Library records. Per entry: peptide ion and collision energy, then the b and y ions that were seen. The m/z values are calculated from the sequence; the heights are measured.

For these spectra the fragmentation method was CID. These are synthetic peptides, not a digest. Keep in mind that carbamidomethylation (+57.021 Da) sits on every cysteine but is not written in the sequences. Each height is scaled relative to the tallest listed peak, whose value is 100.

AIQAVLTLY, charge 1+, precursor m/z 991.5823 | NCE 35
295.165 0.1 y2, 313.187 0.5 b3, 384.224 1.7 b4, 396.213 0.3 y3, 483.293 6.6 b5
509.297 1.3 y4, 596.377 16.1 b6, 608.365 1.8 y5, 679.403 61.1 y6, 697.424 25.7 b7
807.461 0.7 y7, 810.508 100.0 b8, 920.545 0.1 y8

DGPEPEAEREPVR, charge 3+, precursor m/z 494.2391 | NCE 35
173.056 0.6 b2, 175.119 0.2 y1, 186.124 0.1 y3++, 250.645 0.1 y4++, 270.108 0.5 b3
274.187 0.1 y2, 328.696 0.6 y5++, 371.240 1.3 y3, 393.217 0.6 y6++, 399.151 3.5 b4
428.735 1.4 y7++, 500.283 0.3 y4, 541.783 100.0 y9++, 555.739 0.4 b10++, 604.265 0.2 b11++
606.304 4.7 y10++, 625.246 0.2 b6, 653.799 0.2 b12++, 654.831 10.0 y11++, 656.384 1.7 y5
683.341 0.3 y12++, 696.284 0.1 b7, 785.426 0.1 y6, 825.326 0.1 b8, 856.464 0.1 y7
981.427 0.1 b9, 1082.559 0.1 y9, 1110.470 0.1 b10

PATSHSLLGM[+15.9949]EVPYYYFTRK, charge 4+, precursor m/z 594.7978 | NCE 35
169.097 0.7 b2, 184.448 0.5 y4+++, 238.803 2.0 y5+++, 247.622 8.9 b5++, 270.145 2.5 b3
276.169 3.6 y4++, 291.138 10.5 b6++, 293.157 1.4 y6+++, 303.214 3.5 y2, 347.512 11.8 y7+++
347.680 11.8 b7++, 357.177 2.7 b4, 357.700 5.8 y5++, 404.222 17.3 b8++, 404.262 17.3 y3
432.732 5.7 b9++, 439.232 7.1 y6++, 455.899 2.2 y10+++, 494.236 10.1 b5, 504.911 11.9 y11+++
506.250 14.4 b10++, 551.330 31.6 y4, 561.613 39.8 y13+++, 569.290 62.5 y8++, 570.771 31.9 b11++
581.268 30.0 b6, 599.308 0.9 y14+++, 618.824 12.1 y9++, 620.306 16.1 b12++, 628.318 4.3 y15+++
668.832 13.0 b13++, 674.005 12.9 y16+++, 683.346 12.2 y10++, 694.352 19.5 b7, 714.393 19.0 y5
736.698 48.8 y18+++, 744.026 8.9 b19+++, 750.364 30.9 b14++, 756.863 19.8 y11++, 760.377 36.4 y19+++
785.374 100.0 y12++, 807.436 12.0 b8, 831.895 6.7 b15++, 841.916 64.6 y13++, 864.457 7.5 b9
877.457 7.8 y6, 898.458 8.4 y14++, 913.427 4.6 b16++, 941.974 4.5 y15++, 986.961 0.6 b17++
1010.503 2.0 y16++, 1011.493 1.6 b10, 1037.485 0.3 b18++, 1040.520 3.9 y7, 1054.020 0.3 y17++
1137.573 17.6 y8, 1140.062 2.9 y19++, 1140.535 1.6 b11, 1236.641 0.4 y9, 1239.604 0.9 b12
1365.684 0.4 y10

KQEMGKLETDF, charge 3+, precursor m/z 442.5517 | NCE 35
129.084 1.1 b2++, 166.086 18.9 y1, 257.161 0.3 b2, 259.126 0.5 b4++, 281.113 2.1 y2
287.636 0.3 b5++, 351.684 1.8 b6++, 376.695 0.6 y6++, 382.161 3.2 y3, 386.203 1.7 b3
405.206 0.5 y7++, 408.226 1.9 b7++, 472.747 14.3 b8++, 511.203 1.2 y4, 517.244 1.5 b4
523.271 10.0 b9++, 535.247 1.1 y9++, 574.265 0.9 b5, 580.784 100.0 b10++, 599.276 7.5 y10++
624.288 1.1 y5, 702.360 0.3 b6, 752.383 0.3 y6, 809.404 0.6 y7, 815.444 0.1 b7
940.444 0.1 y8, 944.487 0.1 b8, 1045.535 0.1 b9

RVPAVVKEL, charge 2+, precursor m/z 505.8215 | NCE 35
256.177 3.2 b2, 261.145 3.7 y2, 262.171 0.5 b5++, 294.192 0.1 y5++, 311.705 0.9 b6++
353.230 0.9 b3, 375.753 3.7 b7++, 378.237 0.3 y7++, 389.239 19.0 y3, 424.267 3.8 b4
427.771 1.0 y8++, 440.274 100.0 b8++, 488.308 10.9 y4, 523.335 26.0 b5, 587.376 0.9 y5
622.404 81.5 b6, 658.413 0.1 y6, 750.498 47.3 b7, 755.466 2.3 y7, 854.535 0.9 y8
879.541 0.9 b8

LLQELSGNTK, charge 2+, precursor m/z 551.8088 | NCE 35
227.175 26.5 b2, 248.160 7.6 y2, 253.632 0.1 y5++, 310.174 2.5 y6++, 355.234 21.7 b3
362.203 8.9 y3, 374.695 0.2 y7++, 419.225 56.5 y4, 438.725 100.0 y8++, 484.277 23.1 b4
495.267 12.6 y9++, 506.257 84.0 y5, 597.361 35.7 b5, 619.341 39.5 y6, 684.393 28.5 b6
741.414 4.1 b7, 748.384 76.0 y7, 855.457 6.8 b8, 876.442 98.9 y8, 956.505 6.4 b9
989.526 4.3 y9

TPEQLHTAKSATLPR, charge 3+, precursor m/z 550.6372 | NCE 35
175.119 12.0 y1, 199.108 10.3 b2, 272.172 8.9 y2, 279.174 1.5 y5++, 322.690 0.8 y6++
328.150 4.0 b3, 385.256 8.1 y3, 386.737 14.1 y7++, 404.203 6.5 b7++, 422.256 25.5 y8++
439.722 8.5 b8++, 456.209 11.7 b4, 472.780 22.6 y9++, 486.303 29.4 y4, 503.769 21.7 b9++
541.309 24.1 y10++, 557.341 17.8 y5, 569.293 6.2 b5, 582.804 17.4 b11++, 597.851 22.5 y11++
633.328 6.5 b12++, 644.373 82.4 y6, 661.881 27.0 y12++, 689.870 12.5 b13++, 706.352 5.5 b6
726.402 100.0 y13++, 738.396 40.4 b14++, 772.468 11.4 y7, 774.928 14.9 y14++, 807.400 4.3 b7
843.505 6.1 y8, 878.437 11.8 b8, 944.552 4.7 y9, 1006.532 1.1 b9, 1081.611 0.7 y10
1164.601 1.1 b11

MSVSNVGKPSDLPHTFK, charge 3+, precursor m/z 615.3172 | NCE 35
198.118 0.6 y3++, 219.080 5.8 b2, 266.648 2.0 y4++, 294.181 1.1 y2, 315.174 3.4 y5++
318.148 2.1 b3, 371.716 7.6 y6++, 395.229 3.2 y3, 402.208 2.8 b8++, 405.180 4.1 b4
429.229 5.7 y7++, 472.745 6.3 y8++, 494.250 7.1 b10++, 519.223 5.7 b5, 521.272 30.7 y9++
532.288 7.2 y4, 585.319 9.3 y10++, 613.830 0.2 y11++, 618.292 1.1 b6, 629.341 18.5 y5
656.832 4.9 b13++, 663.364 10.3 y12++, 675.313 8.1 b7, 720.386 25.1 y13++, 725.361 7.2 b14++
742.425 13.5 y6, 763.902 84.6 y14++, 775.885 7.7 b15++, 803.408 8.5 b8, 813.436 92.0 y15++
849.419 10.0 b16++, 856.952 100.0 y16++, 857.452 100.0 y7, 900.461 1.9 b9, 944.484 2.2 y8
987.493 1.7 b10, 1041.536 17.0 y9, 1102.520 4.0 b11, 1215.604 0.8 b12, 1226.653 0.4 y11
1439.764 0.1 y13

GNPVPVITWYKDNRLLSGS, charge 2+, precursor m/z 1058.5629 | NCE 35
363.187 0.7 y4, 368.193 5.9 b4, 465.246 0.6 b5, 476.271 0.4 y5, 564.314 1.0 b6
628.345 0.4 b11++, 632.373 3.7 y6, 669.844 0.1 y11++, 677.398 4.1 b7, 685.859 0.1 b12++
720.367 1.4 y12++, 746.416 34.8 y7, 776.910 2.0 y13++, 778.446 5.0 b8, 820.931 2.3 b14++
826.444 0.2 y14++, 861.442 12.2 y8, 874.970 100.0 y15++, 877.473 2.8 b15++, 924.504 1.1 y16++
934.015 8.9 b16++, 964.525 5.9 b9, 973.031 68.7 y17++, 977.531 7.2 b17++, 989.537 10.1 y9
1006.042 4.7 b18++, 1030.052 5.0 y18++, 1127.588 2.7 b10, 1152.601 17.3 y10, 1255.683 2.2 b11
1338.680 14.8 y11, 1370.710 20.2 b12, 1439.728 32.2 y12, 1484.753 1.3 b13, 1552.812 11.6 y13
1640.854 0.7 b14, 1651.880 3.0 y14, 1748.933 90.8 y15, 1753.938 0.3 b15, 1848.001 1.6 y16
1945.054 0.3 y17

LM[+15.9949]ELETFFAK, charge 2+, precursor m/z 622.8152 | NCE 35
218.150 1.5 y2, 261.127 11.4 b2, 307.171 0.3 y5++, 365.218 4.8 y3, 390.169 9.8 b3
428.234 1.4 y7++, 503.253 10.2 b4, 512.287 6.9 y4, 566.273 23.5 y9++, 613.334 100.0 y5
632.296 2.8 b5, 733.344 2.2 b6, 742.377 22.5 y6, 855.461 20.1 y7, 880.412 3.4 b7
984.504 61.4 y8, 1027.480 2.2 b8, 1098.518 6.8 b9, 1131.539 2.3 y9

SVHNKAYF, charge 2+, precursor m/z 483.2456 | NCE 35
166.086 5.3 y1, 187.108 1.8 b2, 219.608 0.1 b4++, 283.656 0.5 b5++, 319.174 0.7 b6++
324.167 4.7 b3, 329.150 7.4 y2, 390.195 100.0 y6++, 400.187 0.9 y3, 400.706 33.7 b7++
438.210 2.3 b4, 439.730 2.9 y7++, 528.282 1.7 y4, 566.305 3.6 b5, 637.342 7.3 b6
642.325 11.3 y5, 779.383 11.2 y6, 800.405 12.4 b7, 878.452 0.1 y7

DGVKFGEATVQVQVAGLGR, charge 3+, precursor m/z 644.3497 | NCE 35
232.140 11.7 y2, 237.145 0.5 y5++, 272.124 4.0 b3, 274.147 2.5 b5++, 345.224 8.7 y3
350.709 3.7 y7++, 367.179 2.5 b7++, 400.219 10.8 b4, 400.243 10.8 y8++, 402.246 50.3 y4
453.222 2.5 b9++, 464.272 11.2 y9++, 473.283 45.0 y5, 502.756 11.0 b10++, 547.287 13.7 b5
564.330 10.3 y11++, 566.785 36.1 b11++, 572.352 42.1 y6, 604.309 18.8 b6, 616.320 100.0 b12++
664.370 10.2 y13++, 680.349 34.4 b13++, 700.410 47.0 y7, 729.883 62.7 b14++, 733.352 14.5 b7
765.402 77.0 b15++, 766.415 25.0 y15++, 793.912 14.0 b16++, 799.478 27.7 y8, 804.389 14.4 b8
830.462 13.9 y16++, 850.454 48.2 b17++, 878.965 8.0 b18++, 879.997 18.9 y17++, 905.436 9.5 b9
908.507 5.4 y18++, 927.537 24.6 y9, 1004.505 9.2 b10, 1026.605 2.6 y10, 1127.653 0.3 y11
1132.563 6.7 b11, 1198.690 0.2 y12, 1231.632 3.0 b12, 1586.817 0.2 b16

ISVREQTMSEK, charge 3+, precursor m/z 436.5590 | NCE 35
147.113 0.6 y1, 182.097 0.1 y3++, 201.123 5.7 b2, 228.650 0.3 b4++, 247.618 0.3 y4++
276.155 0.3 y2, 293.171 0.2 b5++, 298.141 0.4 y5++, 300.192 0.1 b3, 357.201 1.3 b6++
362.171 0.2 y6++, 363.187 1.7 y3, 407.725 1.7 b7++, 456.293 0.3 b4, 473.245 0.3 b8++
494.228 1.8 y4, 504.743 5.1 y8++, 554.277 67.3 y9++, 581.282 0.6 b10++, 585.336 0.2 b5
595.276 2.0 y5, 597.793 100.0 y10++, 713.394 0.4 b6, 723.334 0.1 y6, 814.442 0.3 b7
852.377 0.1 y7, 945.482 0.1 b8, 1032.514 0.1 b9

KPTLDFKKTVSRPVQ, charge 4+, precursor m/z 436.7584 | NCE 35
147.076 1.5 y1, 164.105 0.1 b3++, 226.155 0.4 b2, 246.145 0.2 y2, 278.160 0.1 b5++
293.669 0.4 y5++, 305.519 0.1 y8+++, 320.196 0.1 b8+++, 327.203 0.1 b3, 343.198 0.5 y3
343.203 0.5 y6++, 348.217 0.8 y9+++, 351.695 0.1 b6++, 393.727 0.2 y7++, 397.240 100.0 y10+++
415.742 1.4 b7++, 415.912 1.4 b11+++, 440.287 0.2 b4, 457.775 0.4 y8++, 467.945 1.0 b12+++
473.277 0.1 y12+++, 479.790 1.0 b8++, 499.299 2.4 y4, 500.296 0.4 b13+++, 506.959 1.1 y13+++
521.822 3.7 y9++, 530.313 0.4 b9++, 533.319 17.9 b14+++, 539.310 32.4 y14+++, 555.314 17.6 b5
579.848 0.3 b10++, 586.331 2.8 y5, 595.356 0.4 y10++, 623.364 0.2 b11++, 652.870 0.5 y11++
685.399 0.2 y6, 702.382 0.1 b6, 709.412 1.0 y12++, 759.936 0.2 y13++, 786.447 0.3 y7
830.477 0.2 b7